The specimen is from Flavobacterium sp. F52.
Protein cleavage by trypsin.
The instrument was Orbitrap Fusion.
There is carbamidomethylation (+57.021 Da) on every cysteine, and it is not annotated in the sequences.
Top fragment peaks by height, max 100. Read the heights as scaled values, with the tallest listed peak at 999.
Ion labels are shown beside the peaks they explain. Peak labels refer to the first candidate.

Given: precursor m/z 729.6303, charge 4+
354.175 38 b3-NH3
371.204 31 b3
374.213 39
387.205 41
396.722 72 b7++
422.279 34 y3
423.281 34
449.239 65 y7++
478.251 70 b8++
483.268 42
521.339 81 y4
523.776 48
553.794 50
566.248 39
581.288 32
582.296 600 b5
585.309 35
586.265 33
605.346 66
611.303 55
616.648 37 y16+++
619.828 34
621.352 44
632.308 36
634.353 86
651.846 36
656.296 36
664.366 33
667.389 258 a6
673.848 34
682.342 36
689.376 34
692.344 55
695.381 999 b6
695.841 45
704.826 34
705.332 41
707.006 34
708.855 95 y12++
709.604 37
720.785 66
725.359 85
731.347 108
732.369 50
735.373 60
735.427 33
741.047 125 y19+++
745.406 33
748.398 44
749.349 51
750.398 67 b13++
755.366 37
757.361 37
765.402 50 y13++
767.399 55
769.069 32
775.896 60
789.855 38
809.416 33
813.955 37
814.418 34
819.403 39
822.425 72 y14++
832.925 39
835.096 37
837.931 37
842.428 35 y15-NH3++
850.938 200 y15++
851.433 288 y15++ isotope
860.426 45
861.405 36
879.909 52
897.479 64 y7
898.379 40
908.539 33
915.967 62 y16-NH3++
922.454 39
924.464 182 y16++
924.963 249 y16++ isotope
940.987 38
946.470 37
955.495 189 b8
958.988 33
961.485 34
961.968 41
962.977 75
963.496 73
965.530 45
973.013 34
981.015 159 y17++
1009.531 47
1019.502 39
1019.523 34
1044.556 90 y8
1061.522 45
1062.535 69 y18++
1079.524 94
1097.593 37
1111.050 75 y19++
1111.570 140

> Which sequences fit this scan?
DRVPNIPYLFGNLDGTVFFNDVFKK (firm, 99%)

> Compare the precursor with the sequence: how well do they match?
The expected m/z is 729.6327, making the error -3.3 ppm.